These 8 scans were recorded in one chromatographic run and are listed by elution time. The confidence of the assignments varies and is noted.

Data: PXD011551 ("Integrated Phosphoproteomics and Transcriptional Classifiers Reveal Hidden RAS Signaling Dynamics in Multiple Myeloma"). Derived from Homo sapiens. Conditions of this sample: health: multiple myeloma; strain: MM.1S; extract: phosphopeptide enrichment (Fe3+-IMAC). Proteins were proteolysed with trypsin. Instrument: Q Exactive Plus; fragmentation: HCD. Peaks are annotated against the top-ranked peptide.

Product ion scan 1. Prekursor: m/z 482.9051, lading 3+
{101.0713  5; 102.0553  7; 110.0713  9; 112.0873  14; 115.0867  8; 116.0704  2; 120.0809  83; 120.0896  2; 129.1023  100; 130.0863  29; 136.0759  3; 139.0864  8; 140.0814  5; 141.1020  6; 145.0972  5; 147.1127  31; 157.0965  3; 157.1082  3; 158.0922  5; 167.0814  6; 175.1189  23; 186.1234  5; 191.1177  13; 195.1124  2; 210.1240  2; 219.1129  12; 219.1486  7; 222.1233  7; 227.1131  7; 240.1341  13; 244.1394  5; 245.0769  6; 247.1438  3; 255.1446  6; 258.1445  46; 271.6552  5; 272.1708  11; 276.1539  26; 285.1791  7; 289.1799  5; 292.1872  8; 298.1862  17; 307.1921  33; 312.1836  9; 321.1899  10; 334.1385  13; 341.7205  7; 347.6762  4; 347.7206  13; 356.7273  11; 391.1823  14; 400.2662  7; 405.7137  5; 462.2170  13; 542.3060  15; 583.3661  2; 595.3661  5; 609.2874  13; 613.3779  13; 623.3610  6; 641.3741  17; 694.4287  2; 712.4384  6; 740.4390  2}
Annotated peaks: 147.11 y1 +K; 276.15 y2 +E; 391.18 y3 +D; 462.22 y4 +A; 609.29 y5 +F; 129.10 y1-H2O; 130.09 y1-NH3; 258.14 y2-H2O; 542.31 b5-H3PO4; 271.66 b5-H3PO4^2+; 641.37 b6-H3PO4; 321.19 b6-H3PO4^2+; 740.44 b7-H3PO4; 334.14 internal-FAD; 102.06 E immonium; 112.09 R-NH3 immonium; 120.08 F immonium
What it could be: {"TKRSS[+79.9663]VVFADEK": 0.65, "TKRS[+79.9663]SVVFADEK": 0.25, "T[+79.9663]KRSSVVFADEK": 0.10}
Too few site-determining ions to place the modification firmly.
Protein match: Dedicator of cytokinesis protein 2 (DOCK2, Q92608)

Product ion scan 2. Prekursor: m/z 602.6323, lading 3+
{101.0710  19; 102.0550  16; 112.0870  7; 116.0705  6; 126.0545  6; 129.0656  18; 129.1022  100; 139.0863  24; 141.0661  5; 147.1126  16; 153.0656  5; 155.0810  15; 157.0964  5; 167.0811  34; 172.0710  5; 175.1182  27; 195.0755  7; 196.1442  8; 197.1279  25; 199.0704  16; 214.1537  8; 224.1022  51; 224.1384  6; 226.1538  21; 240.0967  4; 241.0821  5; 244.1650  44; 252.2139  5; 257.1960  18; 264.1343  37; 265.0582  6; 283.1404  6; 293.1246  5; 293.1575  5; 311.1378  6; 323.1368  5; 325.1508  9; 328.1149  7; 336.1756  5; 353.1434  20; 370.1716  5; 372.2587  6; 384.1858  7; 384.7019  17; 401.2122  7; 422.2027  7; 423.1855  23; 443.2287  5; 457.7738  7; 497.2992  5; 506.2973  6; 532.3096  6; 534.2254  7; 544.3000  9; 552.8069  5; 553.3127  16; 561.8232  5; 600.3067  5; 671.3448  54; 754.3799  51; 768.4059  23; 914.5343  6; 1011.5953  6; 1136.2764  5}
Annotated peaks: 147.11 y1 +K; 244.17 y2 +P; 372.26 y3 +K; 914.53 y9; 457.77 y9^2+; 1011.60 y10 +P; 506.30 y10^2+; 129.10 y1-H2O; 226.15 y2-H2O; 497.30 y10-H2O^2+; 561.82 y11-NH3^2+; 224.14 b2-H2O; 101.07 a1; 214.15 a2; 102.06 E immonium
What it could be: {"QLS[+79.9663]EEQPSGNGVKKPK": 0.90}
Formula: C73H125N22O29P
Calculated mass: 1804.8720 Da
Protein match: mRNA (2'-O-methyladenosine-N(6)-)-methyltransferase (PCIF1, Q9H4Z3)

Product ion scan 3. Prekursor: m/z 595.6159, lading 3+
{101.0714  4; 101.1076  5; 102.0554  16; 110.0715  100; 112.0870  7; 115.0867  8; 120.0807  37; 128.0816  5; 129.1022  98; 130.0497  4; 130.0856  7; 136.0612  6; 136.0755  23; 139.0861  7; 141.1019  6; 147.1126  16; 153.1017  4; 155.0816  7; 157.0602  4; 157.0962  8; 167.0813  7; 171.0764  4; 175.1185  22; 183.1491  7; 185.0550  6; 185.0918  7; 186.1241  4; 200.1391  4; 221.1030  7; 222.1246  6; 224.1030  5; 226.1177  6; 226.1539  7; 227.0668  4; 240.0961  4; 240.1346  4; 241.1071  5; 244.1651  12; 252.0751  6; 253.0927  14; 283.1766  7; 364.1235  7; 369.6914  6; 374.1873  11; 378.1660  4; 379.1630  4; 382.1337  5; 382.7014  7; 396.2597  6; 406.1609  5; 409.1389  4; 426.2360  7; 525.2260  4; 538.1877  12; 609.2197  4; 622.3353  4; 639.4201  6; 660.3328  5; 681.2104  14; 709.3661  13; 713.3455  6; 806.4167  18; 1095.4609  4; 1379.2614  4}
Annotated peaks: 147.11 y1 +K; 622.34 y6; 709.37 y7 +S; 806.42 y8 +P; 406.16 b7^2+; 129.10 y1-H2O; 130.09 y1-NH3; 240.13 b2-H2O; 713.35 b7-H3PO4; 101.11 a1; 102.06 E immonium
What it could be: {"KEVDATS[+79.9663]PAPSTSSTVK": 0.75, "KEVDAT[+79.9663]SPAPSTSSTVK": 0.15}
Too few site-determining ions to place the modification firmly.
Protein match: Gamma-interferon-inducible protein 16 (IFI16, Q16666)

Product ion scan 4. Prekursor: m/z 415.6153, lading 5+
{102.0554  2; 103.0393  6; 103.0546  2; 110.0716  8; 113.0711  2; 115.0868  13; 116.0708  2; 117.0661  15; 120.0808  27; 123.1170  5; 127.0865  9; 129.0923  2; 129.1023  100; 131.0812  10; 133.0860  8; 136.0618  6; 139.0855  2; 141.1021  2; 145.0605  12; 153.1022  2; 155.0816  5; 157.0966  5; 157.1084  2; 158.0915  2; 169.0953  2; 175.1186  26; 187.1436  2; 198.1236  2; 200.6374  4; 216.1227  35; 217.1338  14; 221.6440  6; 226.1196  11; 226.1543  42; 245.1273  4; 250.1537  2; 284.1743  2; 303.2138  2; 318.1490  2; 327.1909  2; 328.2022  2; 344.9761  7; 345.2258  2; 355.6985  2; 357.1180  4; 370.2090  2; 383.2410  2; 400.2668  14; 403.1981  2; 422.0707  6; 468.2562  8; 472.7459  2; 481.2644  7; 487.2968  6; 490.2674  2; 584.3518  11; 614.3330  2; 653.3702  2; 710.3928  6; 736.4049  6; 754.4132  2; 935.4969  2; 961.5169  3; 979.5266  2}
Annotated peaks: 175.12 y1 +R; 303.21 y2 +K; 400.27 y3 +P; 200.64 y3^2+; 487.30 y4 +S; 584.35 y5 +P; 145.06 b2 +SG; 370.21 b4 +PK; 614.33 b6 +PF; 157.11 y1-H2O; 158.09 y1-NH3; 383.24 y3-NH3; 653.37 y6-H3PO4; 327.19 y6-H3PO4^2+; 754.41 y7-H3PO4; 979.53 b10-H2O; 490.27 b10-H2O^2+; 117.07 a2; 403.20 internal-PFSA; 120.08 F immonium
What it could be: {"SGPKPFSAPKPQTS[+79.9663]PSPKR": 0.98}
Formula: C89H145N26O29P
Calculated mass: 2073.0408 Da
Protein match: Adenylyl cyclase-associated protein 1 (CAP1, Q01518)

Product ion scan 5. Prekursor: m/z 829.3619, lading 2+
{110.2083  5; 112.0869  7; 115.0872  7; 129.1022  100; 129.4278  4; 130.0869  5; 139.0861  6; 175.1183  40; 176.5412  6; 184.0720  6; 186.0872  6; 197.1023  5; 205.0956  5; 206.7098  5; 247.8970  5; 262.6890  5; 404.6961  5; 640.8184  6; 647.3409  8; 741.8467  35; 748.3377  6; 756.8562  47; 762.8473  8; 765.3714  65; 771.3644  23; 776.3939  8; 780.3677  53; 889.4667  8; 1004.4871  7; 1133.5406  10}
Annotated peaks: 175.12 y1 +R; 647.34 y6; 776.39 y7 +E; 889.47 y8 +L; 1004.49 y9 +D; 1133.54 y10 +E; 780.37 precursor-H3PO4^2+; 112.09 R-NH3 immonium
What it could be: {"S[+79.9663]SGGREDLESSGLQR": 0.65, "SS[+79.9663]GGREDLESSGLQR": 0.25}
Too few site-determining ions to place the modification firmly.
Protein match: Jupiter microtubule associated homolog 1 (JPT1, Q9UK76)

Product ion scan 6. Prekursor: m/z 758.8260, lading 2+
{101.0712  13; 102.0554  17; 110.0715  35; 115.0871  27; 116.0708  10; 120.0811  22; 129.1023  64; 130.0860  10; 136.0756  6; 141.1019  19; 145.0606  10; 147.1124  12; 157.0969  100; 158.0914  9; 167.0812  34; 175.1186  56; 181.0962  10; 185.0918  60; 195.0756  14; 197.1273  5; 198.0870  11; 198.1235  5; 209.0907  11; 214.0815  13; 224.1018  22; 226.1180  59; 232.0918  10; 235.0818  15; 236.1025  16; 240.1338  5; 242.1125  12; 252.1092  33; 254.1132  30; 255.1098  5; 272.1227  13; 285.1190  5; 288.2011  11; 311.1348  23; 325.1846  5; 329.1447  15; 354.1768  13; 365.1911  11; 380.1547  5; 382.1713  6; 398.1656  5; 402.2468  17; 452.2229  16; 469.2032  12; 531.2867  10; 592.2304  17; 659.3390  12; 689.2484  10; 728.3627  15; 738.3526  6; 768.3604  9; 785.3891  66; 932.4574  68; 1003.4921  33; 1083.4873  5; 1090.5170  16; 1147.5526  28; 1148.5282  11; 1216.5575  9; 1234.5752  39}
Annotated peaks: 175.12 y1 +R; 288.20 y2 +L; 402.25 y3 +N; 531.29 y4 +E; 659.34 y5 +Q; 185.09 b2 +SP; 272.12 b3 +S; 329.14 b4 +G; 158.09 y1-NH3; 728.36 y6-H3PO4; 785.39 y7-H3PO4; 932.46 y8-H3PO4; 1003.49 y9-H3PO4; 1090.52 y10-H3PO4; 1147.55 y11-H3PO4; 1234.58 y12-H3PO4; 167.08 b2-H2O; 254.11 b3-H2O; 311.13 b4-H2O; 398.17 b5-H2O; 469.20 b6-H2O; 157.10 a2; 145.06 internal-SG; 214.08 internal-SGS-H2O; 224.10 internal-PSG-H2O; 232.09 internal-SGS; 242.11 internal-PSG; 101.07 Q immonium; 102.06 E immonium; 120.08 F immonium
What it could be: {"SPSGSAFGS[+79.9663]QENLR": 0.99}
Formula: C59H94N19O26P
Calculated mass: 1515.6355 Da
Protein match: Dedicator of cytokinesis protein 7 (DOCK7, Q96N67)

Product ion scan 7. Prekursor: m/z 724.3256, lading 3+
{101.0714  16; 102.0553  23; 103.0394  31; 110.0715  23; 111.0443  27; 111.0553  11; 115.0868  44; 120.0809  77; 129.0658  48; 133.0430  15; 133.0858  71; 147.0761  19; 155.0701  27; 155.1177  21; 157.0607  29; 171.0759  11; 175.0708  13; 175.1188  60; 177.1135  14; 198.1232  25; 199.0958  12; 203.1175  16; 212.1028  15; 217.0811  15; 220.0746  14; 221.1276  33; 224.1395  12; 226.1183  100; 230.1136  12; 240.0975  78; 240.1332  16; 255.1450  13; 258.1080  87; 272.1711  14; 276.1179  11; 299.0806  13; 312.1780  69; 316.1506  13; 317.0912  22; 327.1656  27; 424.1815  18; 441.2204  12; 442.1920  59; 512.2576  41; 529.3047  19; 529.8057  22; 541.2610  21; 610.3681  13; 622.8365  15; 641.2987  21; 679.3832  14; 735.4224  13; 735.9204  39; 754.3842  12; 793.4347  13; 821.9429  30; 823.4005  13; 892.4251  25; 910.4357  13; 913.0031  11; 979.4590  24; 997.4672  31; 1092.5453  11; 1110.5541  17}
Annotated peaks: 175.12 y1 +R; 312.18 y2 +H; 441.22 y3 +E; 512.26 y4 +A; 641.30 y5 +E; 754.38 y6 +L; 175.07 b2 +SS; 276.12 b3 +T; 823.40 y7-H3PO4; 910.44 y8-H3PO4; 997.47 y9-H3PO4; 1110.55 y10-H3PO4; 157.06 b2-H2O; 258.11 b3-H2O; 147.08 a2; 316.15 internal-TDV; 327.17 internal-PQT; 442.19 internal-PQTD; 541.26 internal-PQTDV; 101.07 Q immonium; 102.06 E immonium; 110.07 H immonium; 120.08 F immonium
What it could be: {"SSTFPQTDVLSSS[+79.9663]LEAEHR": 0.75, "SSTFPQTDVLSS[+79.9663]SLEAEHR": 0.20}
Too few site-determining ions to place the modification firmly.
Protein match: Vasculin (GPBP1, Q86WP2)

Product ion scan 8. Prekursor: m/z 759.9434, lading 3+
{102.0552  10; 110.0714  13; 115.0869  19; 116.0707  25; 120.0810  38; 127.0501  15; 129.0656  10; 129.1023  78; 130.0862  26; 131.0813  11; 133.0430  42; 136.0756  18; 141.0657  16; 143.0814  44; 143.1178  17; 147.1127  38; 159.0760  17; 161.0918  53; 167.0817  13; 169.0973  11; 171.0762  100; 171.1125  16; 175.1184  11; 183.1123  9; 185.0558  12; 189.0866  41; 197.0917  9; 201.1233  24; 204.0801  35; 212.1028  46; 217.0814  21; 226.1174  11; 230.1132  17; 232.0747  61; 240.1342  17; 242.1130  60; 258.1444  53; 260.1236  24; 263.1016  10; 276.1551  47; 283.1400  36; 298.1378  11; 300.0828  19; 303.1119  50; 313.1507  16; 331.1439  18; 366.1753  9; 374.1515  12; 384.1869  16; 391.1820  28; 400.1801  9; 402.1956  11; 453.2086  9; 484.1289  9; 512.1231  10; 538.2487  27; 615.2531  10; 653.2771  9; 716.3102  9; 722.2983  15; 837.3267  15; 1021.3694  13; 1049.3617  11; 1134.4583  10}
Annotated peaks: 147.11 y1 +K; 276.16 y2 +E; 391.18 y3 +D; 538.25 y4 +F; 653.28 y5 +D; 189.09 b2 +TS; 260.12 b3 +A; 402.20 b5 +AA; 129.10 y1-H2O; 130.09 y1-NH3; 258.14 y2-H2O; 374.15 y3-NH3; 722.30 y6-H3PO4; 837.33 y7-H3PO4; 171.08 b2-H2O; 242.11 b3-H2O; 313.15 b4-H2O; 384.19 b5-H2O; 615.25 b7-H2O; 161.09 a2; 115.09 internal-AA-CO; 131.08 internal-SA-CO; 141.07 internal-SA-H2O; 143.08 internal-AA; 143.12 internal-AV-CO; 159.08 internal-SA; 171.11 internal-AV; 183.11 internal-VT-H2O; 201.12 internal-VT; 204.08 internal-AC[+57.0215]-CO; 212.10 internal-SAA-H2O; 217.08 internal-TD; 230.11 internal-SAA; 232.07 internal-AC[+57.0215]; 263.10 internal-DF; 303.11 internal-AAC[+57.0215]; 331.14 internal-C[+57.0215]AV; 102.06 E immonium; 120.08 F immonium; 133.04 C(cam) immonium
What it could be: {"TSAAAC[+57.0215]AVTDLS[+79.9663]DDS[+79.9663]DFDEK": 0.85, "TSAAAC[+57.0215]AVT[+79.9663]DLSDDS[+79.9663]DFDEK": 0.10}
Too few site-determining ions to place the modification firmly.
Formula: C85H134N22O45P2S
Calculated mass: 2276.8069 Da
Protein match: Something about silencing protein 10 (UTP3, Q9NQZ2)